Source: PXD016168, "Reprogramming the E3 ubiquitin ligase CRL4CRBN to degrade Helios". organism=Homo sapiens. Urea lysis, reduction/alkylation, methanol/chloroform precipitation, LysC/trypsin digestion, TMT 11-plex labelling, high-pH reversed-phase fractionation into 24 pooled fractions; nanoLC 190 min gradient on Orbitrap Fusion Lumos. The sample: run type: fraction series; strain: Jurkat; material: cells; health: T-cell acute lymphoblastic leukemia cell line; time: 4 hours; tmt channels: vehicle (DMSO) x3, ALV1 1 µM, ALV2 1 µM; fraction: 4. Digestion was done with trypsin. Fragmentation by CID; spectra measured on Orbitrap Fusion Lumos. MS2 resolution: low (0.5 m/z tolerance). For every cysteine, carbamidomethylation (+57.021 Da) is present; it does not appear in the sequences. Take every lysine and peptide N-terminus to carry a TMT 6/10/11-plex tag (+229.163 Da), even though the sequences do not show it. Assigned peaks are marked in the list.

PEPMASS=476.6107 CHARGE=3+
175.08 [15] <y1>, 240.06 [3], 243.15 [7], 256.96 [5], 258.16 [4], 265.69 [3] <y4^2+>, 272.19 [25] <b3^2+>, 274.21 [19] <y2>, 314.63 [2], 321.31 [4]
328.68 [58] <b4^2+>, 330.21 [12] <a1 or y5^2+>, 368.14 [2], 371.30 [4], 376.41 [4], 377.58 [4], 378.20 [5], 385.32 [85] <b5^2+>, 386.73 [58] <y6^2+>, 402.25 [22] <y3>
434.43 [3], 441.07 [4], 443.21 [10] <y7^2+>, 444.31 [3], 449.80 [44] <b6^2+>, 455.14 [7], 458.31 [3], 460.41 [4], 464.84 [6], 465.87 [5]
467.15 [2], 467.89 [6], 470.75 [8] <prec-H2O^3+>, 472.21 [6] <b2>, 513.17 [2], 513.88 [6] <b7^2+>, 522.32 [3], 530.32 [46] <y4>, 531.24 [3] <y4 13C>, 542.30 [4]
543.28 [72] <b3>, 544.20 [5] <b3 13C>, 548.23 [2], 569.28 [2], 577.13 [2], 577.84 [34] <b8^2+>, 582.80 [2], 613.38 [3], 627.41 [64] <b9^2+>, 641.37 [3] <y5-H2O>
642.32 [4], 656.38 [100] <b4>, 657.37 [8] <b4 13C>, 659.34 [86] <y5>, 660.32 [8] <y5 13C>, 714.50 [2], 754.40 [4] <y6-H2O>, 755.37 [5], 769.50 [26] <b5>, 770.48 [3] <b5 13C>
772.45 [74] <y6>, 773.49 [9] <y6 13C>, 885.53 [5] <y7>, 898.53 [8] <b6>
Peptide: QNALLEQQVR (very high, 99%)
Error: +0.5 ppm | Share of listed intensity explained: 89% | Source protein: Protein max (MAX, P61244) | Location: 91-100 | Species: Homo sapiens | Observed mass: 1426.810 Da